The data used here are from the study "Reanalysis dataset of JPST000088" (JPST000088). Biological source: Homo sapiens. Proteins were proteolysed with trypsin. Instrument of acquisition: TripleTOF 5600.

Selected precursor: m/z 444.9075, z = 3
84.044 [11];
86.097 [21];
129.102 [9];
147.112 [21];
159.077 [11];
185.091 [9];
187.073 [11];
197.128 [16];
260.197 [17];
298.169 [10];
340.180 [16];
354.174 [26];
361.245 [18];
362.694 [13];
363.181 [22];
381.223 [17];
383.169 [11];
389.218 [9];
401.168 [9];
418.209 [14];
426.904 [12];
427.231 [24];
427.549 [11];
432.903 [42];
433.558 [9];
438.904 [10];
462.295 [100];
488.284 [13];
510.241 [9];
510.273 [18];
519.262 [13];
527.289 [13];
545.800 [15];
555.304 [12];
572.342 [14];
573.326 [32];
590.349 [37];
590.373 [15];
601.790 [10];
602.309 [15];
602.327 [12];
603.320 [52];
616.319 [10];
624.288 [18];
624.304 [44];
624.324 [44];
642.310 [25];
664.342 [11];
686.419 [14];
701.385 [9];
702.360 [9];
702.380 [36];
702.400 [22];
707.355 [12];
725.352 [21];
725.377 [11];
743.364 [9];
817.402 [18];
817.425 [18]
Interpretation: ELRENTQTTIK
ID confidence: 99%
Modified residues: none | Elemental formula: C55H97N17O21 | Error: -2.9 ppm | Explained intensity: 43%
Assigned peaks: 84.044: immonium E-H2O, 86.097: immonium L/I, 129.102: y1-H2O, 147.112: y1, 260.197: y2, 361.245: y3, 363.181: b6-H2O++, 381.223: b3-H2O, 438.904: precursor-H2O+++, 462.295: y4, 510.273: b4-H2O, 545.800: y9++, 572.342: y5-H2O, 573.326: y5-NH3, 590.349: y5, 602.327: y10++, 624.304: b5-H2O, 642.310: b5, 725.352: b6-H2O, 743.364: b6